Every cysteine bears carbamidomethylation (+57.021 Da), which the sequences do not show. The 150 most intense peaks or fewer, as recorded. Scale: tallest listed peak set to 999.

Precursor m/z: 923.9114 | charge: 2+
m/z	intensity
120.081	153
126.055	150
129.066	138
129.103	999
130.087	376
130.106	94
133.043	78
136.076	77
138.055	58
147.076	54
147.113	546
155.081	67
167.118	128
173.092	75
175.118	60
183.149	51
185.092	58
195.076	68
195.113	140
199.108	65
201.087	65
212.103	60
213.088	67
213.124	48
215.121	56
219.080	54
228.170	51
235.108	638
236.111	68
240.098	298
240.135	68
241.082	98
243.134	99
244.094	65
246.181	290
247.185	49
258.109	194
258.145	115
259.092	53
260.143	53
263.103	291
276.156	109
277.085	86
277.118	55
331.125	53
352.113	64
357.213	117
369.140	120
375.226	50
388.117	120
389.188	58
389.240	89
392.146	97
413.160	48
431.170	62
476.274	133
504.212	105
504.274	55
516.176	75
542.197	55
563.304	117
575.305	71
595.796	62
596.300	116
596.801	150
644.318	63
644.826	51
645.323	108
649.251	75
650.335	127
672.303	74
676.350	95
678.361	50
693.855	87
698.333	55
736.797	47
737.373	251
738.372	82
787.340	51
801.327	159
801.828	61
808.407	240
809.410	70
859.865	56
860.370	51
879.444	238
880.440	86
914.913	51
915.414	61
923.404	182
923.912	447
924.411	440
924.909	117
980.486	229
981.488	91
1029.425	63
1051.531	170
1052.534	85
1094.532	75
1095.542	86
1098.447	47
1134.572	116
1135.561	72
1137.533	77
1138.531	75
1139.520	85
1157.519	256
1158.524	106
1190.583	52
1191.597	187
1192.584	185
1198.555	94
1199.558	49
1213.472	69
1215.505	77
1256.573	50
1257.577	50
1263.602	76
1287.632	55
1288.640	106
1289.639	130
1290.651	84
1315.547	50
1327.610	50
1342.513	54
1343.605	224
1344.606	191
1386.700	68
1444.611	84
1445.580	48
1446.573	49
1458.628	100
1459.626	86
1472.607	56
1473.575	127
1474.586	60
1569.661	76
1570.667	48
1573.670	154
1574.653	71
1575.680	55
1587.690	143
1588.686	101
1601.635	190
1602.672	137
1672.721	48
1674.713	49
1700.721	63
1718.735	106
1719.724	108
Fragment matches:
- 129.103: y1-H2O
- 130.087: y1-NH3
- 130.106: y1-H2O 13C
- 133.043: immonium C(cam)
- 147.113: y1
- 228.170: y2-H2O
- 246.181: y2
- 247.185: y2 13C
- 260.143: b2
- 357.213: y3-H2O
- 375.226: y3
- 389.188: b3
- 504.212: b4
- 504.274: y4
- 575.305: y5
- 672.303: y12++
- 676.350: y6
- 736.797: b13++
- 801.327: b14++
- 801.828: b14++ 13C
- 859.865: y15++
- 860.370: y15++ 13C
- 914.913: prec-H2O++
- 915.414: prec-H2O++ 13C
- 923.912: prec++
- 924.411: prec++ 13C
- 924.909: prec++ 13C2
- 1139.520: y10-H2O
- 1157.519: y10
- 1158.524: y10 13C
- 1256.573: y11
- 1257.577: y11 13C
- 1343.605: y12
- 1344.606: y12 13C
- 1444.611: a13
- 1458.628: y13
- 1459.626: y13 13C
- 1472.607: b13
- 1569.661: y14-H2O
- 1570.667: y14-H2O 13C
- 1587.690: y14
- 1588.686: y14 13C
- 1601.635: b14
- 1672.721: a15
- 1700.721: b15
- 1718.735: y15
- 1719.724: y15 13C
Leading candidate: KMEDSVGCLETAEEVK + a sodium ion in place of a proton (+21.982 Da) (site open)
Posterior probability: 0.90
Protein: Myosin-9 (MYH9, P35579)
Observed mass: 1845.808 Da

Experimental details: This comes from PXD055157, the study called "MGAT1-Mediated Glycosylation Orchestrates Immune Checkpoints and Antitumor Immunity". Organism(s): Homo sapiens. Protein cleavage by trypsin. Fragmentation was carried out by HCD, with Q Exactive Plus as the instrument.